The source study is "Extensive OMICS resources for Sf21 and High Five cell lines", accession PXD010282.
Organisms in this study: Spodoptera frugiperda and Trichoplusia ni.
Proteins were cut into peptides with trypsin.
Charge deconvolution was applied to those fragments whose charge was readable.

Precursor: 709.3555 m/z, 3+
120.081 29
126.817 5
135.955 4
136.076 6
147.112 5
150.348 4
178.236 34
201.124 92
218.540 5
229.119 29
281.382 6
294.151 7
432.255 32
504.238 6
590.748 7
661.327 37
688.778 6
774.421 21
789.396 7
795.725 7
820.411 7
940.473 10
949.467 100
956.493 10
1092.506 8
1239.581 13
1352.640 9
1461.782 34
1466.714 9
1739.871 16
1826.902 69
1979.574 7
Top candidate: DIASYDGRDVFLLNDGSLR (99%)
Chemical formula: C92H144N26O32; Mass error: +0.3 ppm; Bond coverage: 9 of 18; Taxon: Trichoplusia ni; Observed mass: 2125.045 Da
Marked peaks: 120.081 (immonium F), 136.076 (immonium Y), 201.124 (a2), 229.119 (b2), 432.255 (y4), 661.327 (y6), 774.421 (y7), 940.473 (y17-H2O++), 949.467 (y17++), 1092.506 (b10), 1239.581 (b11), 1352.640 (b12), 1461.782 (y13), 1739.871 (y15), 1826.902 (y16)